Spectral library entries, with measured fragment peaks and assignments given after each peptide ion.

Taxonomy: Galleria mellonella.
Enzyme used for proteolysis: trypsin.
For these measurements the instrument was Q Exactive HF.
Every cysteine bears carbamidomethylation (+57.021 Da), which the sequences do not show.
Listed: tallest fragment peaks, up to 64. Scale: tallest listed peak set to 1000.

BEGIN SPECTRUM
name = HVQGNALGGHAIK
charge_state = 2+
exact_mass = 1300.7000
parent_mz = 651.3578
#mass,intensity,annotation
209.140,1000,a2
237.135,789,b2
237.770,66,
248.130,77,
331.232,100,y3
347.183,326,b3-H2O
389.895,72,
415.719,308,
472.249,257,
486.246,454,b10^2+
521.763,314,b11^2+
582.334,132,y6
612.417,109,
642.356,111,precursor-H2O^2+
718.327,127,
806.395,136,
834.422,193,b9
902.445,134,
937.517,215,y10
1047.577,133,
1048.551,401,y11-NH3
1065.577,427,y11
1066.593,214,
1164.648,242,y12
END SPECTRUM
Probability: 0.99

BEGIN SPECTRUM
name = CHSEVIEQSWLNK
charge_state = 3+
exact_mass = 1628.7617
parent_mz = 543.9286
#mass,intensity,annotation
200.141,36,int. LN-CO
209.093,44,
213.160,37,int. VI
215.140,98,int. IE-CO
226.119,125,
228.135,41,int. LN
240.098,116,
243.136,51,int. IE
244.130,94,y2-NH3
246.124,84,int. SW-CO
253.075,31,
261.156,368,y2
270.103,31,a2
272.175,59,
274.119,145,int. SW
281.070,89,
293.126,38,
298.098,448,b2
310.105,33,
327.132,63,
339.204,43,
357.213,51,y3-NH3
364.127,33,
367.120,41,b3-H2O
374.241,231,y3
379.203,79,y6-H2O^2+
382.137,39,
384.167,46,int. QSW-H2O
385.125,105,b3
387.203,28,int. SWL
402.178,40,int. QSW
453.209,33,int. HSEV
468.189,56,
481.205,61,
485.214,54,
486.171,49,
495.198,48,
496.161,197,b4-H2O
498.238,30,
512.766,53,
513.208,45,
513.277,64,
514.172,500,b4
534.276,56,
560.324,180,y4
567.238,32,
568.226,28,
585.245,197,a5
595.227,101,b5-H2O
613.241,1000,b5
615.240,104,
626.297,31,
647.353,289,y5
698.333,44,a6
708.318,37,b6-H2O
726.325,316,b6
757.398,47,y6-H2O
758.386,141,y6-NH3
775.413,157,y6
847.490,42,
855.364,91,b7
869.414,85,
886.444,103,y7-H2O
904.452,156,y7
END SPECTRUM
Probability: 0.99